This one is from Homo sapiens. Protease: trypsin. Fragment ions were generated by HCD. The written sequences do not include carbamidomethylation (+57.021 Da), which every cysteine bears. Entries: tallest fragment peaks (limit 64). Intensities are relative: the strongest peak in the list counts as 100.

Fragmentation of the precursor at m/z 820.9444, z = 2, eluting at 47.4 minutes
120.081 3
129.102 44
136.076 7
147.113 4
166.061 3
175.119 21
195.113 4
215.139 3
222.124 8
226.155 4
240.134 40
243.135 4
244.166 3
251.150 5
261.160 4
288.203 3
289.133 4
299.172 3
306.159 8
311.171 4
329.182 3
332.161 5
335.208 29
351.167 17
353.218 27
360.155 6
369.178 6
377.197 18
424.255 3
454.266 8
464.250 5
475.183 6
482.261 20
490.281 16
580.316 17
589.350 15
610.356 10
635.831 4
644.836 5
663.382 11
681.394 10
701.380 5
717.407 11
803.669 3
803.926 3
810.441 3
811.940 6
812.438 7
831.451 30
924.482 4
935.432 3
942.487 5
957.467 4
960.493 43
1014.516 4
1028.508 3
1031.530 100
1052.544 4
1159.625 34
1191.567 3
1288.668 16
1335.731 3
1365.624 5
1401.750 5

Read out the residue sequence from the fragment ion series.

Precursor m/z 820.9444, charge 2+, neutral mass 1639.874 Da.

y series | from C-terminus | start H2O + H+ (19.018):
y1 175.119: +156.101 = R
y2 306.159: +131.040 = M
y3 377.197: +71.038 = A
y4 490.281: +113.084 = L/I
y5 589.350: +99.069 = V
y6 717.407: +128.057 = Q
y7 831.451: +114.044 = N
y8 960.493: +129.042 = E
y9 1031.530: +71.037 = A
y10 1159.625: +128.095 = K
y11 1288.668: +129.043 = E
y12 1401.750: +113.082 = L/I
Difference between MH+ and the last y ion: 239.13 = a gap, left open

Reading the b ions from the N-terminus, with a proton (1.007) as the start:
b? 240.134: +239.127 = a gap, left open
b? 353.218: +113.084 = L/I
b? 482.261: +129.043 = E
b? 610.356: +128.095 = K
b? 681.394: +71.038 = A
b? 810.441: +129.047 = E
b? 924.482: +114.041 = N
b? 1052.544: +128.062 = Q
b? 1335.731: +283.187 = a gap, left open
Subtract the last b ion from the whole peptide (MH+, less water): 287.14 = maybe M + R, or T + W; order not shown

Sequence with mass gaps: [gap 239.127]LEKAENQVLAMR. L = Leu or Ile.

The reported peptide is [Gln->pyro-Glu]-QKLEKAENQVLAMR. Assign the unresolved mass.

239.127 = [Gln->pyro-Glu]-QK (calculated 239.127)
Peptide mass: 1639.872 Da (calculated).

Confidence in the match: 99%
Annotation: 175.119: y1 | 215.139: int(LE-CO) | 222.124: b2-H2O | 240.134: b2 | 243.135: int(LE) | 289.133: y2-NH3 | 306.159: y2 | 311.171: int(EKA-H2O) | 329.182: int(EKA) | 335.208: b3-H2O | 353.218: b3 | 377.197: y3 | 454.266: a4 | 464.250: b4-H2O | 482.261: b4 | 490.281: y4 | 580.316: y10^2 | 589.350: y5 | 610.356: b5 | 635.831: y11-H2O^2 | 644.836: y11^2 | 663.382: b6-H2O | 681.394: b6 | 701.380: y12^2 | 717.407: y6 | 810.441: b7 | 811.940: precursor-H2O^2 | 812.438: precursor-NH3^2 | 831.451: y7 | 924.482: b8 | 942.487: y8-H2O | 960.493: y8 | 1031.530: y9 | 1052.544: b9 | 1159.625: y10 | 1288.668: y11 | 1335.731: b12 | 1401.750: y12